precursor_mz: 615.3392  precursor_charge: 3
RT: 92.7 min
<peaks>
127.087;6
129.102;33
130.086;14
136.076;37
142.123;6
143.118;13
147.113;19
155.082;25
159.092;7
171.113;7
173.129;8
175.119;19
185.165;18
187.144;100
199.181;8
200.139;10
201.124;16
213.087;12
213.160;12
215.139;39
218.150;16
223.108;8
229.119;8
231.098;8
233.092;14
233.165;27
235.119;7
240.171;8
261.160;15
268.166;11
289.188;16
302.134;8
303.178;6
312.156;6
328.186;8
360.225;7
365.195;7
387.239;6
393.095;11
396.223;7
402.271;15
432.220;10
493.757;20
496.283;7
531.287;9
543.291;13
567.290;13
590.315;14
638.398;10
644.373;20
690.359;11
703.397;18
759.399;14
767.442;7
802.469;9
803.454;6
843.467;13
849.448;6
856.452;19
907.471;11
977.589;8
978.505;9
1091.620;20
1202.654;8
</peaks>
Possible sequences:
  VLDITNADSLVITEAAAK (0.99)
Formula: C80H138N20O29; Monoisotopic mass: 1842.9939 Da; Intensity explained: 23%; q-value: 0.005; Protein match: Large ribosomal subunit protein uL4 (rplD, P61058); Specificity: one end was not made by the enzyme; Order not shown by the fragments: V1-L2, I4-L10, T13-E14
Peak assignments:
<peaks>
127.087;6 = n/a
129.102;33 = y_1-H2O
130.086;14 = y_1-NH3
136.076;37 = n/a
142.123;6 = n/a
143.118;13 = n/a
147.113;19 = y_1
155.082;25 = n/a
159.092;7 = n/a
171.113;7 = n/a
173.129;8 = n/a
175.119;19 = n/a
185.165;18 = a_2
187.144;100 = n/a
199.181;8 = n/a
200.139;10 = y_2-H2O
201.124;16 = y_2-NH3
213.087;12 = n/a
213.160;12 = b_2
215.139;39 = n/a
218.150;16 = y_2
223.108;8 = n/a
229.119;8 = n/a
231.098;8 = n/a
233.092;14 = n/a
233.165;27 = n/a
235.119;7 = n/a
240.171;8 = n/a
261.160;15 = n/a
268.166;11 = n/a
289.188;16 = y_3
302.134;8 = n/a
303.178;6 = n/a
312.156;6 = n/a
328.186;8 = b_3
360.225;7 = y_4
365.195;7 = n/a
387.239;6 = n/a
393.095;11 = n/a
396.223;7 = n/a
402.271;15 = n/a
432.220;10 = n/a
493.757;20 = n/a
496.283;7 = n/a
531.287;9 = n/a
543.291;13 = n/a
567.290;13 = n/a
590.315;14 = y_6
638.398;10 = n/a
644.373;20 = n/a
690.359;11 = n/a
703.397;18 = y_7
759.399;14 = n/a
767.442;7 = n/a
802.469;9 = y_8
803.454;6 = n/a
843.467;13 = n/a
849.448;6 = n/a
856.452;19 = n/a
907.471;11 = n/a
977.589;8 = n/a
978.505;9 = n/a
1091.620;20 = n/a
1202.654;8 = n/a
</peaks>

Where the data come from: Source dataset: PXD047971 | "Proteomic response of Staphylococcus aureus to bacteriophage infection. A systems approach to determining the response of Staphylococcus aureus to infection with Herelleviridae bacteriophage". Organism of origin: Staphylococcus aureus. The sample: strain: SA191REV (sequence type 239); material: cells; medium: LB. The sample was digested using trypsin. Recorded on Q Exactive HF.